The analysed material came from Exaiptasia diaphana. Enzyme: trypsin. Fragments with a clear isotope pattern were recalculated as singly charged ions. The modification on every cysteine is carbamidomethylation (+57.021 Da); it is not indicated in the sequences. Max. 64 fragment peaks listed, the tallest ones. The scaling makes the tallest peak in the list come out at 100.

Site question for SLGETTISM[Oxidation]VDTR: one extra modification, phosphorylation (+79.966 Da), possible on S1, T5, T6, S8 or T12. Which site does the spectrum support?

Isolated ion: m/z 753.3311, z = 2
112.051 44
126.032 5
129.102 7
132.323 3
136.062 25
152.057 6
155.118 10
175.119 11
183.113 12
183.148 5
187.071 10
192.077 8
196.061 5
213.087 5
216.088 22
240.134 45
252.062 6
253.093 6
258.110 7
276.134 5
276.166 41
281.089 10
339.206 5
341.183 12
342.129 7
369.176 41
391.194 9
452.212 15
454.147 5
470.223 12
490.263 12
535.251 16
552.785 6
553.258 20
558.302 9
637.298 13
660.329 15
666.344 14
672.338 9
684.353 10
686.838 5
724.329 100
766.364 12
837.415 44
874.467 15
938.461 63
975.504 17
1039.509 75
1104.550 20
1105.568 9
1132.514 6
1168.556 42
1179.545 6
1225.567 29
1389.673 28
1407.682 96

Compatible with y9 at 1039.509, y10 at 1168.556 and y11 at 1225.567: S1. Not compatible: T5. With the modification on S1 there is a fit to y8 at 938.461, y9 at 1039.509 and y10 at 1168.556; with it on T6 there is not. Modification at S1 explains y6 at 724.329, y8 at 938.461 and y9 at 1039.509; modification at S8 does not. S1 carries the modification: S[Phospho]LGETTISM[Oxidation]VDTR.

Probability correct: 99%
Identified fragments: {"y1": 175.12, "y2": 276.17, "y3": 391.19, "y4": 490.26, "y5": 637.30, "y6": 724.33, "y7": 837.42, "y8": 938.46, "y9": 1039.51, "y10": 1168.56, "y11": 1225.57, "b2": 281.09, "y6-CH4SO": 660.33, "y8-CH4SO": 874.47, "y9-CH4SO": 975.50, "y10-CH4SO": 1104.55, "b2-H3PO4": 183.11, "b3-H3PO4": 240.13, "b4-H3PO4": 369.18, "b5-H3PO4": 470.22, "b7-H3PO4": 684.35, "b11-H3PO4": 1132.51, "a2": 253.09, "internal-GE": 187.07}